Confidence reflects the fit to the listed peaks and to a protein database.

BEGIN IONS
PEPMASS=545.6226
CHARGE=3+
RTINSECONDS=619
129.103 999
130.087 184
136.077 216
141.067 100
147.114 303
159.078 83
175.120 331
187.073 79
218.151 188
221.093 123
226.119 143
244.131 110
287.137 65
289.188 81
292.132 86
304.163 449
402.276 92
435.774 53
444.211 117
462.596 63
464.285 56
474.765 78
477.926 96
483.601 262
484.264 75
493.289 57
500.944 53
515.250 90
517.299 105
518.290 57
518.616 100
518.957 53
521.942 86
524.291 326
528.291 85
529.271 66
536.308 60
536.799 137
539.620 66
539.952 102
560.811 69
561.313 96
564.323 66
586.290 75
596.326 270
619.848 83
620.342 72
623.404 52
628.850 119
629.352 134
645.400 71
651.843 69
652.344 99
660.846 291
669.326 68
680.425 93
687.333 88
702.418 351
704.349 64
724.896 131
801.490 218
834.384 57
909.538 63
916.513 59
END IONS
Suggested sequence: ADKEAATM[+15.9949]VGKDLAAK [confident, 99%]
Calculated monoisotopic mass: 1633.8345 Da
Precursor error: +7.0 ppm
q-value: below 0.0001
Protein match: Large ribosomal subunit protein uL18 (rplR, A0A4P6HMH8)
Residues: 68-83
Precursor neutral mass: 1633.846 Da
Order not shown by the fragments: none
Peak assignments:
* 129.10 = y1-H2O
* 702.42 = y7
* 524.29 = prec-CH4SO+++
* 147.11 = y1
* 660.85 = y13++
* 596.33 = y12++
* 483.60 = y14+++
* 801.49 = y8
* 218.15 = y2
* 130.09 = y1-NH3
* 226.12 = int. AAT-H2O
* 629.35 = y13-CH4SO++ isotope
* 724.90 = y14++
* 628.85 = y13-CH4SO++
* 444.21 = b4
* 244.13 = int. AAT
* 517.30 = y5
* 539.95 = prec-NH3+++
* 652.34 = y13-NH3++
* 561.31 = y11++ isotope
* 402.28 = y4
* 515.25 = b5
* 687.33 = b7
* 521.94 = y15+++
* 159.08 = a2
* 289.19 = y3
* 187.07 = b2
* 474.77 = y9++
* 586.29 = b6
* 645.40 = y6
* 560.81 = y11++
* 651.84 = y13-H2O++
* 669.33 = b7-H2O
* 539.62 = prec-H2O+++
* 834.38 = b8

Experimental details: The sample: material: cells; genotype: wild type; treatment: electron donor: ethanol; dose: 20 mM; medium: sulfate basal medium with cobalt and vitamin B12; time: mid-exponential phase. Proteins were proteolysed with trypsin. MS/MS on Orbitrap Exploris 480, fragmentation by HCD.